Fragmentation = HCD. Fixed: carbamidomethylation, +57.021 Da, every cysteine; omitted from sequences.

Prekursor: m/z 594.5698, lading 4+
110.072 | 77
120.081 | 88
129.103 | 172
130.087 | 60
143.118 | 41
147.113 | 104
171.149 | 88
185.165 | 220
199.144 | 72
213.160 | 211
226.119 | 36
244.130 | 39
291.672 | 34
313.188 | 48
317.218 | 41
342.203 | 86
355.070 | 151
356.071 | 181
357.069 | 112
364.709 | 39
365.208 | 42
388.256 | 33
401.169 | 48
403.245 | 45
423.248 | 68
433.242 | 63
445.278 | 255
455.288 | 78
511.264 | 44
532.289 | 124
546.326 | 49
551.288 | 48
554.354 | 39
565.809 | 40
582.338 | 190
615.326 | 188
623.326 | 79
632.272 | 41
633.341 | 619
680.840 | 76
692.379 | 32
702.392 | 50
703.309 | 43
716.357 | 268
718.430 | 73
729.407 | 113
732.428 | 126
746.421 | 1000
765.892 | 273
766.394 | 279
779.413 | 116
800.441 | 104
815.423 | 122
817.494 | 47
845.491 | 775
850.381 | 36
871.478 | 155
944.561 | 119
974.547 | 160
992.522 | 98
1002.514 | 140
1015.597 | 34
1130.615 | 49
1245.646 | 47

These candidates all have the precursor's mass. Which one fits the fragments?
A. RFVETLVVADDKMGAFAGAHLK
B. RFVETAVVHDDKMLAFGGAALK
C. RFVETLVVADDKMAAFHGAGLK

RFVETLVVADDKMAAFHGAGLK, choice C.

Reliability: 99%
Identified fragments:
  110.072 imm H
  120.081 imm F
  129.103 y1-18
  130.087 y1-17
  147.113 y1
  171.149 int VV-28
  185.165 int LV-28
  199.144 int VV
  213.160 int LV
  244.130 int DK
  291.672 y6^2+
  317.218 y3
  364.709 b6-18^2+
  365.208 y7^2+
  388.256 y4
  401.169 int VADD
  403.245 b3
  423.248 b7^2+
  445.278 y5
  532.289 b4
  565.809 b10^2+
  582.338 y6
  615.326 y18^3+
  623.326 b11^2+
  633.341 b5
  680.840 y13^2+
  716.357 y14^2+
  718.430 a6
  729.407 y7
  746.421 b6
  765.892 y15^2+
  766.394 y15^2+ iso1
  779.413 b14-18^2+
  800.441 y8
  815.423 y16^2+
  817.494 a7
  845.491 b7
  871.478 y9
  944.561 b8
  1002.514 y10
  1015.597 b9
  1130.615 b10
  1245.646 b11